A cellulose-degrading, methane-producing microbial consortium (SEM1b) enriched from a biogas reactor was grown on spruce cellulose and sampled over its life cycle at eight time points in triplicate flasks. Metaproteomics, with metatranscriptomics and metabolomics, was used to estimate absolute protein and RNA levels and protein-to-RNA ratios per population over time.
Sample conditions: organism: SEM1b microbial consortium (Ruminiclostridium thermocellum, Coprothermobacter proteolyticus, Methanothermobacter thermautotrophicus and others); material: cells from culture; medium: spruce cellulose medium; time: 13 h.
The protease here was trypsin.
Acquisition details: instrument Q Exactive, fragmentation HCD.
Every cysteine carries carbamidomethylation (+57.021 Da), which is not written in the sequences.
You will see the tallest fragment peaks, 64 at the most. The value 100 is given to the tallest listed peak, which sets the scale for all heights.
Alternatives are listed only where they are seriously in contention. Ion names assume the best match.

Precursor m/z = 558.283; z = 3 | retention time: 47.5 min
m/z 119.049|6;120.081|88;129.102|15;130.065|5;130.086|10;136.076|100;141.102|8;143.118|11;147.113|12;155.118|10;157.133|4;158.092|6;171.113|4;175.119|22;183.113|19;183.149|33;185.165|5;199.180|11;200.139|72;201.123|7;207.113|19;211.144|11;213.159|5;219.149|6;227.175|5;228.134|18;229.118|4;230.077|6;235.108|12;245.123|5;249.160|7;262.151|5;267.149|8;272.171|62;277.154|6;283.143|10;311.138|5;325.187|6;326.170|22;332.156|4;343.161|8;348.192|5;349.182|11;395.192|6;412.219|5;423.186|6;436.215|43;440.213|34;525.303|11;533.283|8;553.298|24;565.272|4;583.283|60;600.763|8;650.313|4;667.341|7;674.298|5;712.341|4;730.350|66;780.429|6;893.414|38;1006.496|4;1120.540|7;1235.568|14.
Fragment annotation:
120.081  imm(F)
136.076  imm(Y)
158.092  y1-NH3
175.119  y1
183.149  internal LP-CO
200.139  a2
201.123  internal ID-CO
207.113  internal FS-CO
211.144  internal LP
228.134  b2
229.118  internal ID
230.077  internal DN
235.108  internal FS
245.123  y2-NH3
249.160  internal IY-CO
262.151  y2
277.154  internal IY
283.143  y5-H2O++
311.138  internal YF
325.187  b3
326.170  internal PID
332.156  y3-NH3
343.161  internal IDN
349.182  y3
436.215  y4
440.213  internal PIDN
525.303  a5
553.298  b5
565.272  y5-H2O
583.283  y5
650.313  b6-NH3
667.341  b6
712.341  y6-H2O
730.350  y6
780.429  b7
893.414  y7
1006.496  y8
1120.540  y9
1235.568  y10
Best hit: NLPIDNIYFFSSSR (0.99)
Molecular formula: C77H113N19O23
Calculated monoisotopic mass: 1671.8257 Da
Intensity explained: 77%
Bond coverage: 12 of 13
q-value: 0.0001
Protein: Aspartate-semialdehyde dehydrogenase (asd, A3DE16)
Residues: 27-40
Residues the ladder does not order: N1-L2